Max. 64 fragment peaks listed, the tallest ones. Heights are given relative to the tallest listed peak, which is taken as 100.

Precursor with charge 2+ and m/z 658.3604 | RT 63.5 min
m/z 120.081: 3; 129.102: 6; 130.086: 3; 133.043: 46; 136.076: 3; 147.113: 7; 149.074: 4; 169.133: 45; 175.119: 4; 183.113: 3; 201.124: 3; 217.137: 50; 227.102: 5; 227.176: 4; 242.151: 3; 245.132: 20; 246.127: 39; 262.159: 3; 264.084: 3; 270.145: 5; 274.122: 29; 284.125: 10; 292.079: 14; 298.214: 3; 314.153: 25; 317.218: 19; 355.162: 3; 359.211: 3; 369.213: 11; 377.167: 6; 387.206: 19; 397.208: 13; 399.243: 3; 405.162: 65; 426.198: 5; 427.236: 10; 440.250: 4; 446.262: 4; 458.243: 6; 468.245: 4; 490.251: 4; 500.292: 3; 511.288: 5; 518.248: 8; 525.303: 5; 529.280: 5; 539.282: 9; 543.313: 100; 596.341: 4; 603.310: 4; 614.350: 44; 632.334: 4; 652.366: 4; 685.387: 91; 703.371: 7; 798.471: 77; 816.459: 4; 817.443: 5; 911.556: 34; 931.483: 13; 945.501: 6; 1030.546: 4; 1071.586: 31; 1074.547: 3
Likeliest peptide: LMC[Carbamidomethyl]LIAAPEGIK - 99%
Modifications: carbamidomethylation on C3 | Chemical formula: C58H102N14O16S2 | Theoretical neutral mass: 1314.7040 Da | Error: +1.7 ppm | Matched intensity: 78% | Bonds covered: 9 of 11 | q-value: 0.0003
Assignments: {"y5": 543.313, "y7": 685.387, "y8": 798.471, "b3": 405.162, "a2": 217.137, "imm(C(cam))": 133.043, "y6": 614.350, "internal C[Carbamidomethyl]L-28": 246.127, "y9": 911.556, "y10": 1071.586, "internal C[Carbamidomethyl]L": 274.122, "b2": 245.132, "internal C[Carbamidomethyl]LI": 387.206, "y3": 317.218, "internal MC[Carbamidomethyl]": 292.079, "internal PEGI": 397.208, "internal PEG": 284.125, "b4": 518.248, "y1": 147.113, "a3": 377.167, "y1-18": 129.102, "internal C[Carbamidomethyl]LIA": 458.243, "y5-18": 525.303, "internal PE": 227.102, "y6-18": 596.341, "a4": 490.251, "internal LI": 227.176, "y4": 446.262, "y1-17": 130.086, "internal LIA": 298.214, "internal APEG": 355.162, "internal MC[Carbamidomethyl]-28": 264.084}
Further peaks fit a co-eluting peptide: SSLVNTLLGEER (2+), giving y1 175.119, y5 603.310, y7 817.443, y8 931.483, y9 1030.546

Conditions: Digestion was done with trypsin. Instrument: Orbitrap Exploris 480 (fragmentation by HCD).